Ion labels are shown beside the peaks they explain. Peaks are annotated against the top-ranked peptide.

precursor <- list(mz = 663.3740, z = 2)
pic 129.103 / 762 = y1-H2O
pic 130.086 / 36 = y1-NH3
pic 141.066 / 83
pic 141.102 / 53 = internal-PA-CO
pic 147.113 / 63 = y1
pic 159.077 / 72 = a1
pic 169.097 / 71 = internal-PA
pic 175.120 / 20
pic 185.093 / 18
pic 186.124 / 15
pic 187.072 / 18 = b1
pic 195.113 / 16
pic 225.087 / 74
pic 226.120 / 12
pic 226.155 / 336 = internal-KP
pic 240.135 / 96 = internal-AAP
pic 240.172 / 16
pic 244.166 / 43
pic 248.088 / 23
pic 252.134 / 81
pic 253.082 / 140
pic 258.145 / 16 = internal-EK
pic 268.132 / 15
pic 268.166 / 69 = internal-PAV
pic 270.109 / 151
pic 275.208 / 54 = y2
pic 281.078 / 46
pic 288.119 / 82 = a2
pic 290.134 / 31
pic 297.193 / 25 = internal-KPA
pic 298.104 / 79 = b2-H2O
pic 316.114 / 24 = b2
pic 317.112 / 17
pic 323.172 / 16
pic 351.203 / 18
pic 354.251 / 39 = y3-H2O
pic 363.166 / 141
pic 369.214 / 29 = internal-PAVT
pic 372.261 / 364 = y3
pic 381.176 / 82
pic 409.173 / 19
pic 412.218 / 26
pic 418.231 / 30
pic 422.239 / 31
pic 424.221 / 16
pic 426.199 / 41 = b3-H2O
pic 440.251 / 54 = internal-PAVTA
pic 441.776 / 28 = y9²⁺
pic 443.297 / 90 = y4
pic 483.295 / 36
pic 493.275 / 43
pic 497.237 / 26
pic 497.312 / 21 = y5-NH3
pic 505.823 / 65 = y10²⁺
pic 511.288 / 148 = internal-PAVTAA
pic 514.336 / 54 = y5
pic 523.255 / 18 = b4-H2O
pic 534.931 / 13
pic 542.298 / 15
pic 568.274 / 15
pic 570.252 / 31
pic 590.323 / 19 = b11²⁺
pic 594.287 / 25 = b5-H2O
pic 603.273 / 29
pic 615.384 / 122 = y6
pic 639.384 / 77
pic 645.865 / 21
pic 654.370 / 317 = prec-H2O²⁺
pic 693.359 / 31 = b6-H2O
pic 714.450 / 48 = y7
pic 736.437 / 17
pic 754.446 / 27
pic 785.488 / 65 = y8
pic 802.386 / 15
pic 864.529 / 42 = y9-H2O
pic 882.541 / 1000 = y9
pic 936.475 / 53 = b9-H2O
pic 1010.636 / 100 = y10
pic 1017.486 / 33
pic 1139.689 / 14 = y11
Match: (cam)-EEKPAVTAAPKK
ID confidence: 0.75
Alternatives: E(cam)EKPAVTAAPKK 0.10
The site of the modification is ambiguous.
Protein match: Alpha-crystallin B chain (CRYAB, P02511)
Residues: 164-175
Protein's organism: Homo sapiens

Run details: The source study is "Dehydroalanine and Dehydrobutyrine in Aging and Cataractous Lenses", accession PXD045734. organism=Homo sapiens. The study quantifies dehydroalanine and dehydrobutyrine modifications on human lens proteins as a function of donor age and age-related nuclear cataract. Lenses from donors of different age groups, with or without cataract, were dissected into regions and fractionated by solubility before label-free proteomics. Sample details: material: lens fiber cells; extract: urea-insoluble fraction. The digesting enzyme was trypsin. The measurements used Q Exactive as the mass spectrometer and HCD for fragmentation.